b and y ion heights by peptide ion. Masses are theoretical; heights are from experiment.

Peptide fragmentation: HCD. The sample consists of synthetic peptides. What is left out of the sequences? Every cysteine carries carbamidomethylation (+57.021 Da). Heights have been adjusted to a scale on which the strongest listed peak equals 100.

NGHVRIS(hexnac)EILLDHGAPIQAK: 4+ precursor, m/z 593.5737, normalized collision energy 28
1049.574(7) y_10
936.490(18) y_9
821.463(14) y_8
753.081(3) y_19+++
734.074(9) y_18+++
718.715(41) b_18+++
718.399(100) b_11++
688.388(18) y_17+++
684.404(50) y_7
655.365(4) y_16+++
638.375(3) y_12++
627.382(8) y_6
605.983(3) b_15+++
581.833(11) y_11++
556.345(41) y_5
525.291(11) y_10++
468.749(16) y_9++
411.235(59) y_8++
346.208(8) y_3
339.196(12) b_6++
309.131(8) b_3
278.676(2) y_5++
218.150(22) y_2
147.113(21) y_1

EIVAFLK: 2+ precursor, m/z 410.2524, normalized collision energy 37
577.371(36) y_5
478.302(81) y_4
407.265(50) y_3
342.202(1) b_3
260.197(100) y_2
243.134(8) b_2
147.113(86) y_1

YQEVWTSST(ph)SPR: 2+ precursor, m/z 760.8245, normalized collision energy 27
1229.520(42) y_10
1100.477(34) y_9
1001.409(100) y_8
815.329(57) y_7
714.282(23) y_6
706.320(15) b_5
627.250(9) y_5
520.240(38) b_4
501.208(4) y_8++
421.172(87) b_3
359.204(20) y_3
292.129(91) b_2
272.172(17) y_2
175.119(4) y_1

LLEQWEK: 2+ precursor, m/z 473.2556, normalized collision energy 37
832.420(46) y_6
719.336(73) y_5
590.293(26) y_4
462.235(100) y_3
356.218(2) b_3
276.155(44) y_2
227.175(31) b_2
147.113(42) y_1

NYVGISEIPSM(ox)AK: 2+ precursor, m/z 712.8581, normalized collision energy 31
1147.603(21) y_11
1048.534(58) y_10
991.513(9) y_9
878.429(52) y_8
876.446(2) b_8
791.397(12) y_7
763.362(1) b_7
662.354(20) y_6
634.320(2) b_6
574.305(2) y_11++
549.270(100) y_5
547.287(4) b_5
452.217(3) y_4
434.203(22) b_4
377.182(50) b_3
365.185(2) y_3
278.114(65) b_2
218.150(2) y_2
147.113(5) y_1

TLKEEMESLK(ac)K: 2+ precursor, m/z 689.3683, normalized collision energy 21
1231.624(12) b_10
1163.598(15) y_9
1061.518(5) b_9
1035.503(33) y_8
948.434(1) b_8
906.460(17) y_7
861.402(7) b_7
777.417(10) y_6
732.360(6) b_6
646.377(7) y_5
638.844(7) y_10++
616.316(5) b_10++
601.319(8) b_5
582.302(100) y_9++
517.334(12) y_4
472.277(13) b_4
430.302(4) y_3
343.234(7) b_3
317.218(8) y_2
215.139(10) b_2
147.113(11) y_1